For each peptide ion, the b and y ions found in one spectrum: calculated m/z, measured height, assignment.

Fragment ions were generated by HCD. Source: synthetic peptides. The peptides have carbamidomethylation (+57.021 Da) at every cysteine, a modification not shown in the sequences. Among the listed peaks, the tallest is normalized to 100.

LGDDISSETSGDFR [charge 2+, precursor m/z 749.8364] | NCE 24
171.113 4 b2
175.119 3 y1
286.140 7 b3
322.187 24 y2
401.167 41 b4
437.214 2 y3
494.236 8 y4
514.251 22 b5
581.268 12 y5
601.283 7 b6
664.784 2 y12^2
682.315 20 y6
688.315 2 b7
693.294 3 y13^2
811.358 13 y7
817.357 4 b8
898.390 32 y8
918.405 3 b9
985.422 100 y9
1005.437 2 b10
1098.506 11 y10
1177.485 7 b12
1213.533 5 y11
1328.560 3 y12
1385.582 3 y13

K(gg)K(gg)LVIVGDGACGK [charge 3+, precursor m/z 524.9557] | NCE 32
147.113 2 y1
204.134 5 y2
349.221 5 b4^2
364.165 20 y3
382.174 4 y8^2
405.763 5 b5^2
435.202 4 y4
455.298 4 b6^2
485.283 5 b2
492.223 26 y5
598.367 14 b3
607.250 17 y6
664.272 100 y7
697.436 43 b4
763.340 44 y8
810.520 33 b5
876.424 12 y9
909.588 2 b6
975.493 1 y10

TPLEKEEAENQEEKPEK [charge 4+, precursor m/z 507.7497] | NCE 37
147.113 25 y1
187.108 1 y3^2
199.108 20 b2
251.155 2 y4^2
276.155 11 y2
285.168 2 b5^2
312.192 4 b3
315.676 2 y5^2
349.690 3 b6^2
373.208 100 y3
441.234 5 b4
444.227 2 y7^2
449.729 6 b8^2
501.303 18 y4
514.251 3 b9^2
529.921 3 y13^3
565.770 4 y9^2
569.329 1 b5
571.272 4 b10^2
572.936 2 y14^3
601.288 7 y10^2
610.630 5 y15^3
630.346 20 y5
635.302 1 b11^2
642.981 3 y16^3
665.810 4 y11^2
730.331 4 y12^2
759.388 20 y6
794.378 8 y13^2
827.415 2 b7
858.900 4 y14^2
887.447 4 y7
915.442 1 y15^2
1001.490 6 y8
1027.494 2 b9
1130.532 1 y9
1201.570 2 y10
1459.655 1 y12

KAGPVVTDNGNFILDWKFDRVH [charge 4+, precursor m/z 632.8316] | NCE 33
156.077 100 y1
200.139 4 b2
225.119 1 y5^3
255.145 4 y2
257.161 2 b3
327.203 3 b7^2
354.214 5 b4
401.222 2 y6^2
411.246 5 y3
453.282 33 b5
470.248 1 b10^2
494.262 11 y7^2
526.273 6 y4
527.270 2 b11^2
551.775 4 y8^2
552.350 22 b6
600.804 1 b12^2
608.317 15 y9^2
619.328 1 b17^3
653.398 3 b7
664.859 11 y10^2
673.342 14 y5
738.393 8 y11^2
768.425 5 b8
795.415 3 y12^2
801.437 8 y6
823.926 4 y13^2
864.441 2 b16^2
880.947 2 y14^2
938.460 2 y15^2
939.489 3 b10
987.516 7 y7
988.984 2 y16^2
1053.532 1 b11
1102.543 4 y8
1215.627 3 y9

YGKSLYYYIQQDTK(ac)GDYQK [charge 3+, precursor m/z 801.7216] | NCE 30
147.113 20 y1
275.171 14 y2
349.187 11 b3
390.698 2 y6^2
436.219 8 b4
438.235 41 y3
519.750 12 b8^2
549.303 20 b5
553.262 15 y4
562.765 5 y9^2
576.292 3 b9^2
610.283 87 y5
626.794 3 y10^2
712.366 43 b6
780.389 40 y6
875.430 100 b7
881.436 56 y7
996.463 74 y8
1038.493 98 b8
1124.522 55 y9
1151.577 31 b9
1252.580 32 y10
1279.636 4 b10
1365.664 8 y11

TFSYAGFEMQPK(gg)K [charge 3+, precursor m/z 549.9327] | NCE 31
147.113 13 y1
249.123 20 b2
336.155 3 b3
389.251 9 y2
486.303 100 y3
539.771 4 y8^2
575.290 10 y9^2
614.362 5 y4
700.337 6 y11^2
745.403 20 y5
874.445 14 y6
903.388 4 b8
1021.514 7 y7
1078.535 11 y8
1149.572 8 y9

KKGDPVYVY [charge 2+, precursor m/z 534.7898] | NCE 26
182.081 49 y1
257.197 3 b2
281.150 41 y2
313.187 3 b6^2
394.719 44 b7^2
429.246 12 b4
444.253 64 b8^2
526.298 4 b5
625.367 34 b6
640.334 5 y5
788.430 100 b7
887.499 58 b8

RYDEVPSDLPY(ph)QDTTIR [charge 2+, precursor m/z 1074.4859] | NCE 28
175.119 4 y1
288.203 1 y2
320.172 2 b2
389.251 1 y3
435.199 9 b3
490.298 11 y4
564.241 6 b4
605.325 2 y5
663.310 12 b5
962.421 24 b8
1073.466 6 y8
1075.505 100 b9
1186.550 18 y9
1485.662 8 y12
1584.731 1 y13
1658.673 4 b13
1713.773 1 y14

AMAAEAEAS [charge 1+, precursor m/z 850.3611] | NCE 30
106.050 6 y1
203.085 42 b2
274.122 100 b3
306.130 6 y3
345.159 58 b4
474.202 75 b5
506.209 6 y5
545.239 54 b6
674.281 40 b7
745.319 12 b8

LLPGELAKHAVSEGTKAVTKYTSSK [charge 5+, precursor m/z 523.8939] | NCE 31
147.113 15 y1
227.175 100 b2
234.145 8 y2
293.148 15 y5^2
321.177 8 y3
422.225 23 y4
424.238 15 y12^3
457.253 8 y8^2
492.772 31 y9^2
496.263 15 y14^3
552.965 8 y16^3
556.819 8 y10^2
585.288 38 y5
635.854 23 y12^2
665.029 15 y19^3
700.375 8 y13^2
702.723 15 y20^3
713.383 15 y6
743.891 62 y14^2
745.737 15 y21^3
764.745 77 y22^3
765.762 23 b22^3
793.425 31 y15^2
814.430 23 y7
828.944 31 y16^2
897.473 15 y17^2
913.499 15 y8
984.536 15 y9

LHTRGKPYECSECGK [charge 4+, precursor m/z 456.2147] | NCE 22
364.165 14 y3
414.873 29 b10^3
493.208 14 y4
524.570 57 y13^3
570.256 100 y14^3
580.240 43 y5
740.270 14 y6

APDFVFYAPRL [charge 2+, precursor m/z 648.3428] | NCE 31
169.097 12 b2
284.124 30 b3
288.203 4 y2
385.256 15 y3
431.193 20 b4
456.293 24 y4
530.261 17 b5
612.824 16 y10^2
619.356 46 y5
677.329 6 b6
766.425 100 y6
865.493 39 y7
1012.561 17 y8
1127.588 22 y9
1224.641 1 y10

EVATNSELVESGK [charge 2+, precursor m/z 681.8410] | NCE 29
204.134 5 y2
229.118 40 b2
291.166 34 y3
300.155 8 b3
420.209 45 y4
519.277 26 y5
532.267 6 y10^2
632.361 20 y6
761.404 27 y7
848.436 54 y8
962.479 65 y9
1063.527 47 y10
1134.564 100 y11

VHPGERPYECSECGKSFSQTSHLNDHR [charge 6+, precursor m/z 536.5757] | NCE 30
156.593 1 y2^2
175.119 15 y1
226.122 1 b6^3
237.135 100 b2
312.178 89 y2
327.162 1 y8^3
396.199 13 y6^2
427.205 1 y3
439.715 8 y7^2
468.738 6 b8^2
490.239 17 y8^2
520.251 2 b5
533.259 15 b9^2
541.248 18 y4
554.268 4 y9^2
591.941 22 y15^3
597.784 10 y10^2
613.275 5 b10^2
634.955 5 y16^3
654.332 24 y5
656.791 4 b11^2
663.966 2 y17^3
671.318 6 y11^2
703.304 4 b18^3
714.834 21 y12^2
717.309 9 y18^3
721.312 24 b12^2
791.391 6 y6
807.393 2 y14^2
878.423 5 y7